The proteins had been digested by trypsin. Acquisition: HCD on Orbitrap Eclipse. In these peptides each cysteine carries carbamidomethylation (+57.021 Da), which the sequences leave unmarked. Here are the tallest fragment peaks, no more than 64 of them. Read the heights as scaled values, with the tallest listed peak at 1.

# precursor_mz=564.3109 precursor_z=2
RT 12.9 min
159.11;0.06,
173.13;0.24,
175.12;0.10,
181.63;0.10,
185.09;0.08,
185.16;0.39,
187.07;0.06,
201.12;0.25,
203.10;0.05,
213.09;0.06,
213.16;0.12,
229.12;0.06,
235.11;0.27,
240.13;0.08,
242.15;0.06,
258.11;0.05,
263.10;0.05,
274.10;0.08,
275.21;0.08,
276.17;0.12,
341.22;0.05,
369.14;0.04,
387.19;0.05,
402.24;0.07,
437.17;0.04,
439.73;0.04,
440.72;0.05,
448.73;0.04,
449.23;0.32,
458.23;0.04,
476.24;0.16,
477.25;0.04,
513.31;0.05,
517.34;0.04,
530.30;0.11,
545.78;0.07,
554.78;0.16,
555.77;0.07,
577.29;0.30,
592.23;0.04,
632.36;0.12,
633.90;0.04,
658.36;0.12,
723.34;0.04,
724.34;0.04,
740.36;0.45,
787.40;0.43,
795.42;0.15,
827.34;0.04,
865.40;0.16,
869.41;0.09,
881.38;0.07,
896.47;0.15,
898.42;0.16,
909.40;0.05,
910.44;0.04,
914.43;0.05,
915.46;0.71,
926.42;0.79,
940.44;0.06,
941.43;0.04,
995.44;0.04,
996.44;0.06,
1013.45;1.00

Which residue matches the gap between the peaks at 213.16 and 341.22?
The gap comes to 128.06. The residue that fits is glutamine (Q), residue mass 128.06.

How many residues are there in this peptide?
The peptide has 9 residues.

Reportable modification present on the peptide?
No modification to report.

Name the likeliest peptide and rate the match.
VIQEQQNLR (confidence 99%)

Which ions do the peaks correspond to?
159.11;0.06 unassigned,
173.13;0.24 unassigned,
175.12;0.10 y1,
181.63;0.10 unassigned,
185.09;0.08 unassigned,
185.16;0.39 a2,
187.07;0.06 unassigned,
201.12;0.25 unassigned,
203.10;0.05 unassigned,
213.09;0.06 unassigned,
213.16;0.12 b2,
229.12;0.06 unassigned,
235.11;0.27 unassigned,
240.13;0.08 unassigned,
242.15;0.06 unassigned,
258.11;0.05 unassigned,
263.10;0.05 unassigned,
274.10;0.08 unassigned,
275.21;0.08 unassigned,
276.17;0.12 unassigned,
341.22;0.05 b3,
369.14;0.04 unassigned,
387.19;0.05 unassigned,
402.24;0.07 y3,
437.17;0.04 unassigned,
439.73;0.04 unassigned,
440.72;0.05 unassigned,
448.73;0.04 unassigned,
449.23;0.32 y7-H2O++,
458.23;0.04 y7++,
476.24;0.16 unassigned,
477.25;0.04 unassigned,
513.31;0.05 unassigned,
517.34;0.04 unassigned,
530.30;0.11 y4,
545.78;0.07 unassigned,
554.78;0.16 unassigned,
555.77;0.07 unassigned,
577.29;0.30 unassigned,
592.23;0.04 unassigned,
632.36;0.12 unassigned,
633.90;0.04 unassigned,
658.36;0.12 y5,
723.34;0.04 unassigned,
724.34;0.04 unassigned,
740.36;0.45 unassigned,
787.40;0.43 y6,
795.42;0.15 unassigned,
827.34;0.04 unassigned,
865.40;0.16 unassigned,
869.41;0.09 unassigned,
881.38;0.07 unassigned,
896.47;0.15 unassigned,
898.42;0.16 unassigned,
909.40;0.05 unassigned,
910.44;0.04 unassigned,
914.43;0.05 unassigned,
915.46;0.71 y7,
926.42;0.79 unassigned,
940.44;0.06 unassigned,
941.43;0.04 unassigned,
995.44;0.04 unassigned,
996.44;0.06 unassigned,
1013.45;1.00 unassigned

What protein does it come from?
UPF0768 protein YBL029C-A (YBL029C-A, Q3E756), residues 81 to 89.

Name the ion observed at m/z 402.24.
The ion y3 accounts for m/z 402.24: the last 3 residues (NLR), charge 1+.

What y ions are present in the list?
y1, y3, y4, y5, y6 and y7.